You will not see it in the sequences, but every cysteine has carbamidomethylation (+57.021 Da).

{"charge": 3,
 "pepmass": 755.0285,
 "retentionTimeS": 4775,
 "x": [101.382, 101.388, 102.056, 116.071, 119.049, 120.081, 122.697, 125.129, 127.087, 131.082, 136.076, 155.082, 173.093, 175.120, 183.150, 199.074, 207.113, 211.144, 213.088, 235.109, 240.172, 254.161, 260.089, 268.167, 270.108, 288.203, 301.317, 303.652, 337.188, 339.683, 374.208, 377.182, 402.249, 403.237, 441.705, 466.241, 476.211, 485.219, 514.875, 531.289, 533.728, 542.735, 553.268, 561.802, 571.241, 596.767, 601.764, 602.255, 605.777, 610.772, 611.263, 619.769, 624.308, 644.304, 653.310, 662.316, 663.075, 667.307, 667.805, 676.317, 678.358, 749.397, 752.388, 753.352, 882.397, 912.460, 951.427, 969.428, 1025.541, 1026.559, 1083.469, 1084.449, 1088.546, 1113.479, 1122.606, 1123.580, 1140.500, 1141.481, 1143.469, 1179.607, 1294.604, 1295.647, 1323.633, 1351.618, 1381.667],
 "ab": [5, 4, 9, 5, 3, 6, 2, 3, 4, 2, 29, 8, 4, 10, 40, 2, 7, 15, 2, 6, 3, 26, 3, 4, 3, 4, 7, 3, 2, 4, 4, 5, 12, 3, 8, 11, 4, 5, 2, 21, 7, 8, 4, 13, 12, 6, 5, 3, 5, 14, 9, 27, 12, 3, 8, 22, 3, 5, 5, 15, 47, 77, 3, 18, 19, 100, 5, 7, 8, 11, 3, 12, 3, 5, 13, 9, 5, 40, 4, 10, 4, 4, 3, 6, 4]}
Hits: no peptide assigned
Precursor neutral mass: 2262.064 Da

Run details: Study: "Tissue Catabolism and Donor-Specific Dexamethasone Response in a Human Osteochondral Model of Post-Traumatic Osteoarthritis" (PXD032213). Organism of origin: Homo sapiens. Experimental condition: material: articular cartilage; clinical group: normal (Collins grade 0-1); treatment: no treatment; time: 21 days culture; medium: low-glucose phenol red-free DMEM. Proteolytic enzyme: trypsin. Fragment spectra were generated by HCD and measured on Q Exactive HF-X.